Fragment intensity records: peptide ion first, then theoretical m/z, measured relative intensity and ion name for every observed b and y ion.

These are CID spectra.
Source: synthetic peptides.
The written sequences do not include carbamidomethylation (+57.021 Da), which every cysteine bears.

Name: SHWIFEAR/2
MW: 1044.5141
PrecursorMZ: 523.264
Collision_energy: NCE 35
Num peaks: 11
175.119 2 y1
225.098 46 b2
246.156 25 y2
375.199 3 y3
411.178 34 b3
479.748 6 y7++
635.351 34 y5
671.330 3 b5
800.373 17 b6
821.430 100 y6
871.410 1 b7

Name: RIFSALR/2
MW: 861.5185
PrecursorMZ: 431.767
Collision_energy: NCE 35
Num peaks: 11
175.119 62 y1
270.192 3 b2
288.203 3 y2
359.240 4 y3
417.261 13 b3
446.272 7 y4
504.293 6 b4
575.330 54 b5
593.341 43 y5
688.414 100 b6
706.425 51 y6

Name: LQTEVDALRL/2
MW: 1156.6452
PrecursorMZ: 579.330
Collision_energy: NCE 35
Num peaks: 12
242.150 33 b2
288.203 22 y2
343.198 6 b3
401.287 6 y3
472.240 17 b4
513.783 100 b9++
522.788 11 y9++
587.351 25 y5
686.420 19 y6
815.462 17 y7
870.457 8 b8
916.510 83 y8

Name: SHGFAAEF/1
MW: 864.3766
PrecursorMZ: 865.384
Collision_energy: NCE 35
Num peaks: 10
282.120 2 b3
366.166 2 y3
429.188 9 b4
437.203 2 y4
500.225 23 b5
571.262 42 b6
584.271 3 y5
641.293 10 y6
700.305 100 b7
778.352 2 y7

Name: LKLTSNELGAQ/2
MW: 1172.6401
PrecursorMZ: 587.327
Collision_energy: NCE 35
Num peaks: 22
218.114 6 y2
242.186 12 b2
275.135 15 y3
355.270 8 b3
388.219 21 y4
450.263 2 b8++
456.318 28 b4
478.774 2 b9++
514.293 31 b10++
517.262 11 y5
530.785 6 y10++
543.350 16 b5
631.305 9 y6
657.393 12 b6
718.337 31 y7
786.436 26 b7
819.384 14 y8
899.520 62 b8
932.468 27 y9
956.541 19 b9
1027.578 100 b10
1060.563 1 y10

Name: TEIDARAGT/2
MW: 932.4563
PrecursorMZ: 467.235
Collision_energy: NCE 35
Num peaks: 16
202.616 23 y4++
231.098 67 b2
344.182 17 b3
352.190 7 y7++
379.196 1 b7++
404.225 6 y4
407.706 6 b8++
416.712 8 y8++
459.209 66 b4
475.262 10 y5
530.246 2 b5
590.289 43 y6
686.347 7 b6
703.373 100 y7
757.384 2 b7
814.405 4 b8

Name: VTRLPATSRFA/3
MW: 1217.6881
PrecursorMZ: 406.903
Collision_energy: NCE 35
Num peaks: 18
201.123 13 b2
235.658 9 b4++
284.184 48 b5++
291.156 48 y5++
319.703 91 b6++
357.224 22 b3
370.227 48 b7++
375.201 26 y7++
393.224 13 y3
470.309 35 b4
480.257 61 y4
491.793 9 b9++
509.793 48 y9++
560.317 100 y10++
565.327 74 b10++
581.304 91 y5
638.398 30 b6
652.341 13 y6

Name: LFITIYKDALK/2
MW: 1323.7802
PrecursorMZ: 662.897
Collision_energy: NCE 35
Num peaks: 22
260.197 3 y2
261.160 40 b2
331.234 23 y3
374.244 8 b3
425.755 5 y7++
446.261 16 y4
475.292 15 b4
476.279 20 y8++
532.821 100 y9++
574.356 19 y5
588.376 7 b5
606.355 38 y10++
737.419 85 y6
751.439 3 b6
850.503 42 y7
879.534 2 b7
951.551 97 y8
994.561 32 b8
1064.635 49 y9
1065.598 32 b9
1178.682 19 b10
1211.703 1 y10

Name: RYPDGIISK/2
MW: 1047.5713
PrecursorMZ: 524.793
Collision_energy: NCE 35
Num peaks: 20
234.145 51 y2
295.140 4 b5++
320.172 4 b2
347.229 19 y3
351.682 3 b6++
365.211 3 y7++
408.224 6 b7++
417.224 3 b3
446.742 1 y8++
451.740 12 b8++
460.313 9 y4
517.334 57 y5
532.251 59 b4
589.273 10 b5
632.361 1 y6
702.357 56 b6
729.414 21 y7
815.441 100 b7
892.477 6 y8
902.473 43 b8